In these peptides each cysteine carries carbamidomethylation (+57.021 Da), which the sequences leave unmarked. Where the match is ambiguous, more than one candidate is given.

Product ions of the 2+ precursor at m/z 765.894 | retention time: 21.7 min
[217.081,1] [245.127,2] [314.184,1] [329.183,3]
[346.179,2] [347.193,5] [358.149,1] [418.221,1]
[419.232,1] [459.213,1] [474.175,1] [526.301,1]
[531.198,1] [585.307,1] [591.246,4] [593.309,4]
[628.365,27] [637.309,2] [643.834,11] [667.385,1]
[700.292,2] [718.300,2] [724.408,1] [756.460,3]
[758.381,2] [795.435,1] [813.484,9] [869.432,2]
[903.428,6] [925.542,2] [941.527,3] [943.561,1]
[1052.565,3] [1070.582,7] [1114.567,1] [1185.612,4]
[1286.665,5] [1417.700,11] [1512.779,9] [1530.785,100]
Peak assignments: precursor (1530.785); y6 (628.365); y12²⁺ (643.834); y13 (1417.700); y8 (813.484); y10 (1070.582); b8 (903.428); y3 (347.193); y12 (1286.665); y11 (1185.612); y11²⁺ (593.309); y3-H2O (329.183); y10-H2O (1052.565); y7 (756.460); b6-H2O (700.292); b3 (346.179); b6 (718.300); int(QGK) (314.184); int(TD) (217.081)
Likeliest peptide: LMTDEQGKPLAEAK, 99%
Calculated monoisotopic mass: 1529.7759 Da
Matched intensity: 83%
Bonds covered: 8 of 13
Protein: Succinic semialdehyde dehydrogenase (CCNA_03242, A0A0H3CEE2)
Observed mass: 1529.773 Da

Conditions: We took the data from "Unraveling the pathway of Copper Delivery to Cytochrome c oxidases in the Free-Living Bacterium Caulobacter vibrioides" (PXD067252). The origin of the sample is Caulobacter vibrioides NA1000. Conditions of this sample: strain: NA1000; material: whole cells. Protease for the digest: trypsin. The experiment used timsTOF Pro as its mass spectrometer.